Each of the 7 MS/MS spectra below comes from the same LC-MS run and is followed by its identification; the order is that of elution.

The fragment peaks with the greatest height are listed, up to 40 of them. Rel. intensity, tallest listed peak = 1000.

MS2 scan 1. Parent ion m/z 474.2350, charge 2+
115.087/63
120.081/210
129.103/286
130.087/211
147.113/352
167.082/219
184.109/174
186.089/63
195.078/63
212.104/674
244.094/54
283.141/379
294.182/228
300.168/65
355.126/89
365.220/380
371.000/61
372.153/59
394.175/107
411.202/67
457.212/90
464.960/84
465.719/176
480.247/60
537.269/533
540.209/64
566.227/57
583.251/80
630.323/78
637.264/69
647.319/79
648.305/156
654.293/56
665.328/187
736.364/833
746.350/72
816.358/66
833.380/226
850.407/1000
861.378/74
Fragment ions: 147.113 (y_1), 294.182 (y_2), 365.220 (y_3), 480.247 (y_4), 537.269 (y_5), 665.328 (y_6), 736.364 (y_7), 850.407 (y_8), 212.104 (b_2), 283.141 (b_3), 411.202 (b_4), 583.251 (b_6), 654.293 (b_7), 129.103 (y_1-H2O), 130.087 (y_1-NH3), 647.319 (y_6-H2O), 648.305 (y_6-NH3), 833.380 (y_8-NH3), 195.078 (b_2-NH3), 394.175 (b_4-NH3), 566.227 (b_6-NH3), 637.264 (b_7-NH3), 184.109 (a_2), 465.719 (precursor-NH3^2), 186.089 (int NA), 244.094 (int GDA), 372.153 (int AQGD), 120.081 (Imm-F)
Match: PNAQGDAFK
Reliability: confident, 99%
Could also be: none
PTMs: none
Explained intensity: 87%
From protein: U1 small nuclear ribonucleoprotein 70 kDa (SNRNP70, P08621)
Position in protein: 95-103

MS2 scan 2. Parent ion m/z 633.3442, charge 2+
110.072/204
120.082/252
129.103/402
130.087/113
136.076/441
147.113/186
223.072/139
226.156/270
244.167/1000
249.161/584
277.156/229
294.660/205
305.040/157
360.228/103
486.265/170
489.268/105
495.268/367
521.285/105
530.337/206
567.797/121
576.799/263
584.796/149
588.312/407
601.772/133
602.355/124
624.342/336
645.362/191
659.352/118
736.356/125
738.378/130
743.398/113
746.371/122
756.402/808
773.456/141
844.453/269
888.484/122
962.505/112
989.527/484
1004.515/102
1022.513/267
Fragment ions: 147.113 (y_1), 244.167 (y_2), 530.337 (y_5), 645.362 (y_6), 773.456 (y_7), 888.484 (y_8), 989.527 (y_9), 495.268 (y_9^2), 576.799 (y_10^2), 277.156 (b_2), 736.356 (b_6), 1022.513 (b_9), 129.103 (y_1-H2O), 130.087 (y_1-NH3), 226.156 (y_2-H2O), 486.265 (y_9-H2O^2), 567.797 (y_10-H2O^2), 1004.515 (b_9-H2O), 249.161 (a_2), 624.342 (precursor-H2O^2), 136.076 (Imm-Y)
Match: LYTDKDTGKPK
Reliability: confident, 99%
Could also be: none
PTMs: none
Explained intensity: 62%
From protein: TATA-binding protein-associated factor 2N (TAF15, Q92804)
Position in protein: 273-283

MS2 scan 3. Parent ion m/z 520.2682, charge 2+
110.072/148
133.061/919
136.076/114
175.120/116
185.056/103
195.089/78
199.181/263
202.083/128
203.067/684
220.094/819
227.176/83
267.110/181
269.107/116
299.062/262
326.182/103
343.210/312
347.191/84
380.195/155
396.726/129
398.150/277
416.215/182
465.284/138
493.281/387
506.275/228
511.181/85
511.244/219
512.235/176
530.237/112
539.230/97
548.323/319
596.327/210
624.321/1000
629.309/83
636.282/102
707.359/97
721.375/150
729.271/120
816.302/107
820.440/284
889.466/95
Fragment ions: 133.061 (y_1), 220.094 (y_2), 416.215 (y_4), 227.176 (b_2), 493.281 (b_4), 624.321 (b_5), 721.375 (b_6), 820.440 (b_7), 202.083 (y_2-H2O), 203.067 (y_2-NH3), 889.466 (b_8-H2O), 199.181 (a_2), 465.284 (a_4), 596.327 (a_5), 267.110 (int EH), 269.107 (int HM), 380.195 (int LEH), 398.150 (int EHM), 110.072 (Imm-H)
Match: ILEHMPVSN
Reliability: confident, 99%
Could also be: none
PTMs: none
Explained intensity: 67%
From protein: Probable ATP-dependent RNA helicase DDX23 (DDX23, Q9BUQ8)
Position in protein: 566-574

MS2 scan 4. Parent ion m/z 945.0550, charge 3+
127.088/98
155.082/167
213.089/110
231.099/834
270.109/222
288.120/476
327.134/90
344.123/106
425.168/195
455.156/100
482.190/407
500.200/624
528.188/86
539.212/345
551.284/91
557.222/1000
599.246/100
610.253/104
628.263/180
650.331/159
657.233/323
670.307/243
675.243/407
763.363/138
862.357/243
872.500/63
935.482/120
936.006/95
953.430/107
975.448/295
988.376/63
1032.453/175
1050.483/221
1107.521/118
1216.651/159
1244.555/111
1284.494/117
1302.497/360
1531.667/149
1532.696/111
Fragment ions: 231.099 (y_2), 288.120 (y_3), 500.200 (y_5), 557.222 (y_6), 670.307 (y_7), 953.430 (y_10), 1050.483 (y_11), 1531.667 (y_16), 344.123 (b_5), 675.243 (b_8), 988.376 (b_11), 1302.497 (b_15), 213.089 (y_2-H2O), 270.109 (y_3-H2O), 482.190 (y_5-H2O), 539.212 (y_6-H2O), 528.188 (b_7-H2O), 657.233 (b_8-H2O), 1284.494 (b_15-H2O), 127.088 (int GP-CO), 155.082 (int GP), 425.168 (int PPDD), 551.284 (int PPGELG)
Match: GGGGDMAEPSEAGDAPPDDGPPGELGPDGPD
Reliability: probable, 90%
Could also be: none
PTMs: none
Explained intensity: 74%
From protein: U1 small nuclear ribonucleoprotein 70 kDa (SNRNP70, P08621)
Position in protein: 311-341

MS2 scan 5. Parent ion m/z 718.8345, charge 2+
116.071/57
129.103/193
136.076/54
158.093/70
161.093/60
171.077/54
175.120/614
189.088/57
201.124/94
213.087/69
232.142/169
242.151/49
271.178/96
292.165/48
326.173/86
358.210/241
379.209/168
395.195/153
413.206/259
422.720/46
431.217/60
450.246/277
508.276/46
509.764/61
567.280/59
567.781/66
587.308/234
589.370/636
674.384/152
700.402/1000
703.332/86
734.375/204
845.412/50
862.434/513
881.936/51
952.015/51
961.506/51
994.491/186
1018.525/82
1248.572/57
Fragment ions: 175.120 (y_1), 232.142 (y_2), 379.209 (y_3), 450.246 (y_4), 587.308 (y_5), 734.375 (y_6), 862.434 (y_7), 961.506 (y_8), 1018.525 (y_9), 509.764 (y_9^2), 567.280 (y_10^2), 1248.572 (y_11), 189.088 (b_2), 158.093 (y_1-NH3), 845.412 (y_7-NH3), 171.077 (b_2-H2O), 161.093 (a_2), 567.781 (y_10^2 M+1)
Match: STDDGVQFHAFGR
Reliability: confident, 99%
Could also be: none
PTMs: none
Explained intensity: 43%
From protein: 116 kDa U5 small nuclear ribonucleoprotein component (EFTUD2, Q15029)
Position in protein: 483-495

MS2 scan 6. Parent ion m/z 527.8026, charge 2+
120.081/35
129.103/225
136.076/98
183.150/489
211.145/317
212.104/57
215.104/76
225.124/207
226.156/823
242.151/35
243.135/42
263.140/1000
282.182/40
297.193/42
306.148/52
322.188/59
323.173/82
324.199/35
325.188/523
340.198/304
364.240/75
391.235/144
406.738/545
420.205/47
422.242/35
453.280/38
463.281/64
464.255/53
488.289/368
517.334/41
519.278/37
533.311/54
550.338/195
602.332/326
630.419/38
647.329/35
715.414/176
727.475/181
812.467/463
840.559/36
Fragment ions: 263.140 (y_2), 391.235 (y_3), 488.289 (y_4), 602.332 (y_5), 715.414 (y_6), 812.467 (y_7), 406.738 (y_7^2), 463.281 (y_8^2), 243.135 (b_2), 225.124 (b_2-H2O), 183.150 (int LP-CO), 211.145 (int LP), 212.104 (int NP), 226.156 (int PK), 325.188 (int PLN), 340.198 (int NPK), 422.242 (int PLNP), 550.338 (int PLNPK), 120.081 (Imm-F)
Match: (ac)-SLPLNPKPF
Reliability: confident, 99%
Could also be: none
PTMs: acetylation on the N-terminus
Explained intensity: 82%
From protein: Small nuclear ribonucleoprotein F (SNRPF, P62306)
Position in protein: 2-10

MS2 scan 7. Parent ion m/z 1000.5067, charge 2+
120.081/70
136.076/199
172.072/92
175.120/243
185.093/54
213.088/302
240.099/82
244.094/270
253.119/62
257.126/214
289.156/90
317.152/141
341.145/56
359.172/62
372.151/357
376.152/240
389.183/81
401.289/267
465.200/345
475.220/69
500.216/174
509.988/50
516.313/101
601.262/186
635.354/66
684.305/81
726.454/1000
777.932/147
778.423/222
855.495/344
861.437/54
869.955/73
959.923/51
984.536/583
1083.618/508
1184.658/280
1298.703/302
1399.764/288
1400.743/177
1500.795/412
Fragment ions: 175.120 (y_1), 401.289 (y_3), 516.313 (y_4), 726.454 (y_6), 855.495 (y_7), 984.536 (y_8), 1083.618 (y_9), 1184.658 (y_10), 1298.703 (y_11), 1399.764 (y_12), 1500.795 (y_13), 244.094 (b_2), 372.151 (b_3), 500.216 (b_4), 601.262 (b_5), 869.955 (y_15-H2O^2), 684.305 (b_6-H2O), 257.126 (int QQ)
Match: DQQQTTNTVEEPLDLIR
Reliability: confident, 99%
Could also be: none
PTMs: none
Explained intensity: 68%
From protein: U6 snRNA-associated Sm-like protein LSm3 (LSM3, P62310)
Position in protein: 6-22

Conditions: Sample: Homo sapiens. Fragmented using HCD.